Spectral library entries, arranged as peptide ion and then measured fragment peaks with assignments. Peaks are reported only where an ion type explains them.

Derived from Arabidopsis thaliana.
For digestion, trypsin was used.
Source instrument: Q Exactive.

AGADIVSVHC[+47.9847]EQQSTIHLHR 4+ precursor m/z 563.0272
861.9103 [999] = y14 2+
911.4379 [679] = y15 2+
768.8599 [572] = y12 2+
574.9375 [513] = y14 3+
863.5015 [489] = y7
607.9698 [421] = y15 3+
425.2624 [293] = y3
1248.6591 [218] = y10
624.8330 [216] = y10 2+
432.2474 [213] = y7 2+
1399.6628 [201] = y11
700.3278 [185] = y11 2+
496.2793 [175] = y8 2+
818.3900 [171] = y13 2+
512.9098 [165] = y12 3+
675.4107 [159] = y5
776.4577 [157] = y6
1119.6190 [148] = y9
615.8333 [143] = y10-H2O 2+
551.2998 [127] = y9-H2O 2+
991.5578 [117] = y8
487.7679 [109] = y8-NH3 2+
853.3964 [88] = y14-NH3 2+
1025.4845 [77] = y17 2+
475.1618 [72] = SVHC[+47.9847] internal
418.1088 [67] = HC[+47.9847]E internal
Reliability: probable

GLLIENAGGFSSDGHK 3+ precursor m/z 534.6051
891.4058 [999] = y9
962.4384 [473] = y10
1076.4821 [471] = y11
630.2873 [469] = y6
834.3789 [363] = y8
1205.5261 [362] = y12
594.2625 [360] = y12-H2O 2+
603.2693 [214] = y12 2+
777.3569 [182] = y7
341.1917 [161] = y3
1187.5129 [157] = y12-H2O
659.8069 [153] = y13 2+
538.7444 [136] = y11 2+
481.7213 [127] = y10 2+
873.3865 [110] = y9-H2O
1059.4493 [98] = y11-NH3
446.2077 [94] = y9 2+
716.3433 [70] = y14 2+
612.2726 [59] = y6-H2O
530.2347 [53] = y11-NH3 2+
651.3030 [42] = y13-NH3 2+
944.4238 [42] = y10-H2O
707.8423 [38] = y14-NH3 2+
525.2396 [38] = y5-H2O
759.3516 [36] = y7-H2O
Reliability: secure